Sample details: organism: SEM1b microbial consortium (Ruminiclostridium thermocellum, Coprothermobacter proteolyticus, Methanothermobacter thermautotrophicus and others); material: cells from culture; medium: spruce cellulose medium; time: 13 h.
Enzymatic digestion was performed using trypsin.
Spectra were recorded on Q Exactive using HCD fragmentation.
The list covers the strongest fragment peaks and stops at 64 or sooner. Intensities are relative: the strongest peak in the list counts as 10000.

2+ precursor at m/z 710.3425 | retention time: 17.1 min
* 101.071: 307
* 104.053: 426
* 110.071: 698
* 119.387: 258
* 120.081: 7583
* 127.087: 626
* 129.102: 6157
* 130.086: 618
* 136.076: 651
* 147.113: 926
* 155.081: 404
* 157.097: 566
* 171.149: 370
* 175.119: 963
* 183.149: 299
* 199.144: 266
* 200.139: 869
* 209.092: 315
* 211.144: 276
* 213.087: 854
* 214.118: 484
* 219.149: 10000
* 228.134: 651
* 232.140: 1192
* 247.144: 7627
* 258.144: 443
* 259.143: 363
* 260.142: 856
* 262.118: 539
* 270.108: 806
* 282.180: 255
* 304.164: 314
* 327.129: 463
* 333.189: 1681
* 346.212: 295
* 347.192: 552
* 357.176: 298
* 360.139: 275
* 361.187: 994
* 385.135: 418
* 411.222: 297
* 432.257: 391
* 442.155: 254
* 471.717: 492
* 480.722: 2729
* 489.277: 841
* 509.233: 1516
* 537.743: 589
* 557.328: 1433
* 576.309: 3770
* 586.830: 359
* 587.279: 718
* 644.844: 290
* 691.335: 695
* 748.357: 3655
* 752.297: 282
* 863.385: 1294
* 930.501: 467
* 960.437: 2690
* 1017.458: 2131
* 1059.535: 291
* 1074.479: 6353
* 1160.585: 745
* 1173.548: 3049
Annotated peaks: {"219.149": "a2", "247.144": "b2", "120.081": "immonium F", "1074.479": "y12", "129.102": "internal-VG-CO", "576.309": "y6", "748.357": "y8", "1173.548": "y13", "480.722": "y10 2+", "960.437": "y10", "1017.458": "y11", "333.189": "y3", "509.233": "y11 2+", "863.385": "y9", "232.140": "y2", "175.119": "y1", "213.087": "internal-PN[+0.9840]", "489.277": "y5", "270.108": "internal-GPN[+0.9840]", "587.279": "y13 2+", "691.335": "y7", "127.087": "internal-GP-CO", "537.743": "y12 2+", "157.097": "internal-VG", "471.717": "y10-H2O 2+", "214.118": "internal-VGG", "327.129": "internal-GGPN[+0.9840]", "258.144": "internal-GVT", "385.135": "internal-PN[+0.9840]GD", "155.081": "internal-GP", "432.257": "y4", "171.149": "internal-VV-CO", "346.212": "b3", "199.144": "internal-VV"}
Assignment: FVVGGPN[+0.9840]GDSGVTGR
Match confidence: 0.90
Runners-up: none in contention
Molecular formula: C60H94N18O22
Precursor mass error: -6.0 ppm
Share of listed intensity explained: 83%
Cleavages seen: 13 of 14
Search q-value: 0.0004
Species: Coprothermobacter proteolyticus
Neutral mass: 1418.670 Da